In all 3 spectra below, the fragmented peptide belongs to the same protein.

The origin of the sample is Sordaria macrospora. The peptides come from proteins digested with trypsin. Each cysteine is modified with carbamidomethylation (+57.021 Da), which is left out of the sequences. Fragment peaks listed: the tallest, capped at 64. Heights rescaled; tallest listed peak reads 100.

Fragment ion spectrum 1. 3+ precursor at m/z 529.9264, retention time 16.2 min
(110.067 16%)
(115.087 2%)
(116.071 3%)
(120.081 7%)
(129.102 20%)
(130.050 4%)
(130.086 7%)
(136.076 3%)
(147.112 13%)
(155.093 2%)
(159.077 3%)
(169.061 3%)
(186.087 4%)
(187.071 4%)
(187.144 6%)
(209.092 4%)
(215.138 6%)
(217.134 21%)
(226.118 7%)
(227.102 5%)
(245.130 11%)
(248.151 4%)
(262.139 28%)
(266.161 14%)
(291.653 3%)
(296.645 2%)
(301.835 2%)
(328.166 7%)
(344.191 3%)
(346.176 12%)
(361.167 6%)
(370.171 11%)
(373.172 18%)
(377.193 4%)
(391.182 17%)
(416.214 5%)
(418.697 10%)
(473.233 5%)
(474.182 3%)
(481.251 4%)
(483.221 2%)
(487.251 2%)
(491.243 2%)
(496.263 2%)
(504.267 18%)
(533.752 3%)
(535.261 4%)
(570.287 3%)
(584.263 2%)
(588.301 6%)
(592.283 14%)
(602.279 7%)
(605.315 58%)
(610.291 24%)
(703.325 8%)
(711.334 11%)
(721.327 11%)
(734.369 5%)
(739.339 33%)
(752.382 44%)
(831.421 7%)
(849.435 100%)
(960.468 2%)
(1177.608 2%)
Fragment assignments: 147.112 [y1]; 262.139 [y2]; 391.182 [y3]; 504.267 [y4]; 605.315 [y5]; 752.382 [y6]; 849.435 [y7]; 266.161 [b2]; 481.251 [b5]; 610.291 [b6]; 739.339 [b7]; 370.171 [b7 2+]; 418.697 [b8 2+]; 721.327 [b13 2+]; 129.102 [y1-H2O]; 130.086 [y1-NH3]; 373.172 [y3-H2O]; 734.369 [y6-H2O]; 831.421 [y7-H2O]; 416.214 [y7-H2O 2+]; 960.468 [y8-H2O]; 602.279 [y11-H2O 2+]; 248.151 [b2-H2O]; 592.283 [b6-H2O]; 296.645 [b6-H2O 2+]; 361.167 [b7-H2O 2+]; 533.752 [b10-H2O 2+]; 159.077 [int(TG)]; 169.061 [int(GE-H2O)]; 187.071 [int(GE)]; 187.144 [int(TI-CO)]; 209.092 [int(EP-H2O)]; 215.138 [int(TI)]; 217.134 [int(PF-CO)]; 227.102 [int(EP)]; 245.130 [int(PF)]; 328.166 [int(PFT-H2O)]; 344.191 [int(KTGG)]; 346.176 [int(PFT)]; 588.301 [int(PFTIE)]; 703.325 [int(PFTIED)]; 120.081 [imm(F)]
Top candidate: HKTGGEEPFTIEDK [confident, 99%]

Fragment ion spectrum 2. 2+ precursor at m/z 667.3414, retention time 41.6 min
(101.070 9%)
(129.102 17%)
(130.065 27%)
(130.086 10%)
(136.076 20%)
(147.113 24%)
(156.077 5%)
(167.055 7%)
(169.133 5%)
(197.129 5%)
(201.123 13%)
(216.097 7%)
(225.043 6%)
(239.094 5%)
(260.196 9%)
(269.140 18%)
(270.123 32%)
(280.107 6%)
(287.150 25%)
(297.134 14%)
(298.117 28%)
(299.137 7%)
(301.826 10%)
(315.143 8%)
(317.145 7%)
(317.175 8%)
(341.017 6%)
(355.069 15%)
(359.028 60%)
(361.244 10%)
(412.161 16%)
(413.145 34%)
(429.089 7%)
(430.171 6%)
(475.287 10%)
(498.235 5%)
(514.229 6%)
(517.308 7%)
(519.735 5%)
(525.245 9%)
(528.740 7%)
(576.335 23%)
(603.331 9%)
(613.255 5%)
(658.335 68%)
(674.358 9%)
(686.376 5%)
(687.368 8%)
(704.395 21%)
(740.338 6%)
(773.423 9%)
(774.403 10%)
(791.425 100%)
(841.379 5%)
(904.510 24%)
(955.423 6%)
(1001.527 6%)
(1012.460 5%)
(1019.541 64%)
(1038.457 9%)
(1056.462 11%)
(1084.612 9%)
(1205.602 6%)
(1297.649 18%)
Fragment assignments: 147.113 [y1]; 260.196 [y2]; 361.244 [y3]; 475.287 [y4]; 576.335 [y5]; 704.395 [y6]; 791.425 [y7]; 904.510 [y8]; 1019.541 [y9]; 315.143 [b2]; 430.171 [b3]; 129.102 [y1-H2O]; 130.086 [y1-NH3]; 686.376 [y6-H2O]; 687.368 [y6-NH3]; 774.403 [y7-NH3]; 1001.527 [y9-H2O]; 297.134 [b2-H2O]; 298.117 [b2-NH3]; 412.161 [b3-H2O]; 413.145 [b3-NH3]; 525.245 [b4-H2O]; 613.255 [b5-NH3]; 740.338 [b6-H2O]; 841.379 [b7-H2O]; 955.423 [b8-H2O]; 101.070 [a1]; 287.150 [a2]; 658.335 [parent-H2O 2+]; 201.123 [int(LS)]; 216.097 [int(SQ)]; 299.137 [int(SQT-H2O)]; 317.145 [int(SQT)]
Top candidate: QWDLSQTNTIK [confident, 99%]

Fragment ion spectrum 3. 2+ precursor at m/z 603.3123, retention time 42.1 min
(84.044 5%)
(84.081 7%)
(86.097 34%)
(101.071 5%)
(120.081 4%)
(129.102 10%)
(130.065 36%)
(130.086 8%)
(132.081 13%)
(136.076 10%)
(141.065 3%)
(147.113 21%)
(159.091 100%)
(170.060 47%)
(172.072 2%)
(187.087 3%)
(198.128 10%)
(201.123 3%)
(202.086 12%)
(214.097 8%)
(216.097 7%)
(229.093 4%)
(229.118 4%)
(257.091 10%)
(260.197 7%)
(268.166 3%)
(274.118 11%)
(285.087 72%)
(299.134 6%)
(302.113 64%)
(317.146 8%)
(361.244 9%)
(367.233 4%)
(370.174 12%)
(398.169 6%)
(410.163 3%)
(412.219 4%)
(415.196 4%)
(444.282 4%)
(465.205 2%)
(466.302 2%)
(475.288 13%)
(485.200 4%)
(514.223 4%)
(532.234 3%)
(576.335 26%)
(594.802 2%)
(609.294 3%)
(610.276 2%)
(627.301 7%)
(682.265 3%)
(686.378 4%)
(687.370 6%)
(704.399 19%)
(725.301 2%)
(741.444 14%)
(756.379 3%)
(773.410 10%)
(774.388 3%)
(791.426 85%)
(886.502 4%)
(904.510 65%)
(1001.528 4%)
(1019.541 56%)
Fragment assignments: 147.113 [y1]; 260.197 [y2]; 361.244 [y3]; 475.288 [y4]; 576.335 [y5]; 704.399 [y6]; 791.426 [y7]; 904.510 [y8]; 1019.541 [y9]; 302.113 [b2]; 415.196 [b3]; 129.102 [y1-H2O]; 130.086 [y1-NH3]; 686.378 [y6-H2O]; 687.370 [y6-NH3]; 773.410 [y7-H2O]; 886.502 [y8-H2O]; 1001.528 [y9-H2O]; 274.118 [a2]; 594.802 [parent-NH3 2+]; 201.123 [int(LS)]; 216.097 [int(SQ)]; 229.118 [int(DL)]; 299.134 [int(SQT-H2O)]; 317.146 [int(SQT)]; 84.044 [imm(Q-NH3)]; 84.081 [imm(K-NH3)]; 86.097 [imm(L/I)]; 101.071 [imm(Q)]; 159.091 [imm(W)]
Top candidate: WDLSQTNTIK [confident, 99%]

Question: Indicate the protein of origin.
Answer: Yeast cell wall synthesis Kre9/Knh1-like N-terminal domain-containing protein (SMACR_01108, A0A8S8ZQT2).

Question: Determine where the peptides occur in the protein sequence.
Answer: QWDLSQTNTIK (28-38), WDLSQTNTIK (29-38), HKTGGEEPFTIEDK (56-69).

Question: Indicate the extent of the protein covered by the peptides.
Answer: Coverage by residue: 25 of 171 (15%).